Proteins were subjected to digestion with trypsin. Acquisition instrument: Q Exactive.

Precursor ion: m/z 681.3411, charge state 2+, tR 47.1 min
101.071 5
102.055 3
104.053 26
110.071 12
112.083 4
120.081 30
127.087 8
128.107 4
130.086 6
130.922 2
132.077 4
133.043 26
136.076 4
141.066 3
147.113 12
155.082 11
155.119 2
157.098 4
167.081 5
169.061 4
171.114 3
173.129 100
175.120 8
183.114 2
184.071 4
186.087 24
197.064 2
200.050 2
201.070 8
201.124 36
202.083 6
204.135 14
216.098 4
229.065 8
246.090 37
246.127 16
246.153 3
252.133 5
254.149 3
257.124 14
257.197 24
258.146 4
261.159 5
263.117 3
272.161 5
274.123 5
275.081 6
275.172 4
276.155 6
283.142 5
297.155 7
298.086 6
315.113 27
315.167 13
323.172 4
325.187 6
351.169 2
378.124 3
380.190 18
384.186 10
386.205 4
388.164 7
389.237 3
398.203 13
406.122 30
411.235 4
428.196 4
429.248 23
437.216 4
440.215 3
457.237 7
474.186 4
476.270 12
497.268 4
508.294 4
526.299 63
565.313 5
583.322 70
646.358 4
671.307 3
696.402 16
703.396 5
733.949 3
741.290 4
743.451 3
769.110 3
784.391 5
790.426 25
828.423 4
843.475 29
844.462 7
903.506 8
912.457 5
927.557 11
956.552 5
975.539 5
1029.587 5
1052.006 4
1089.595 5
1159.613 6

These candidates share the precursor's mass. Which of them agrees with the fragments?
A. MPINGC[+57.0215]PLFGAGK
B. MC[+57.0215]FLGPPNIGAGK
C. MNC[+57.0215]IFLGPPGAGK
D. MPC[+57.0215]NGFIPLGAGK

(C)

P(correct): 0.99
Fragment annotation: y_1 (147.113) | y_2 (204.135) | y_3 (275.172) | y_5 (429.248) | y_6 (526.299) | y_7 (583.322) | y_8 (696.402) | y_9 (843.475) | y_10 (956.552) | b_2 (246.090) | b_3 (406.122) | y_1-NH3 (130.086) | y_3-NH3 (258.146) | y_4-NH3 (315.167) | b_2-NH3 (229.065) | a_3 (378.124) | internal-GAG (186.087) | internal-GPP (252.133) | internal-PGAG (283.142) | internal-PPGA (323.172) | internal-PPGAG (380.190) | internal-NC[+57.0215]I (388.164) | immonium M (104.053) | immonium F (120.081) | immonium C(cam) (133.043)
Another precursor seems to contribute: SIANAISNISIEK (2+, m/z 680.38): b_2 (201.124) | b_3 (272.161) | y_2 (276.155) | b_4 (386.205) | y_3 (389.237) | y_4 (476.270) | y_6 (703.396) | y_7 (790.426)